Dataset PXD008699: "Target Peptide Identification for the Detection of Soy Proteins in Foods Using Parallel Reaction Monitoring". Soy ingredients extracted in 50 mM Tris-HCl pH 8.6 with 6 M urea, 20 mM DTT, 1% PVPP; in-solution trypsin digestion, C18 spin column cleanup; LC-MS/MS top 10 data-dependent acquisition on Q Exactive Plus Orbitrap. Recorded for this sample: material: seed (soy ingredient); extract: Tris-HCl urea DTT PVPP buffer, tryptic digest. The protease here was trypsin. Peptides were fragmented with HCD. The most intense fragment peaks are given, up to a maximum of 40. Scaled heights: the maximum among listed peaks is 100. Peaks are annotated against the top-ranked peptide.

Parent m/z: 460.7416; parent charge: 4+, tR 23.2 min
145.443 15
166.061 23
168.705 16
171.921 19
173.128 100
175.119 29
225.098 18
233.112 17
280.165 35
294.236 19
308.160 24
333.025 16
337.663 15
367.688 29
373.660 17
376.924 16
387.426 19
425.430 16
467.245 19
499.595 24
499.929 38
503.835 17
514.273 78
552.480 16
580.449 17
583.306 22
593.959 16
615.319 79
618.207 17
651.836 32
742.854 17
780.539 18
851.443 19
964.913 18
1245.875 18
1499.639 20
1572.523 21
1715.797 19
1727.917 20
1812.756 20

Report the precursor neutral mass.
In daltons, 1838.937, from (m/z − 1.00728) × 4.

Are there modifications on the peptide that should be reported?
Yes, as follows: acetylation on the N-terminus.

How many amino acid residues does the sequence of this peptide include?
It contains 16 residues.

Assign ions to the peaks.
175.119 y1
514.273 y4
615.319 y5
308.160 y5++
851.443 y7
583.306 y10++
651.836 y11++
467.245 y12+++
499.595 y13+++
367.688 y6-H2O++
499.929 y13+++ isotope

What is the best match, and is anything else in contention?
* [Acetyl]-TTVPPHSVQVHTTTHR	0.99

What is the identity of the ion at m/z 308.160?
The peak at m/z 308.160 is assigned to y5++, which represents the last 5 residues (TTTHR), charge 2+.

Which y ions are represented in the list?
y1, y4, y5, y7, y10, y11, y12 and y13.

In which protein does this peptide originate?
P24 oleosin isoform B (P29531), residues 2 to 17.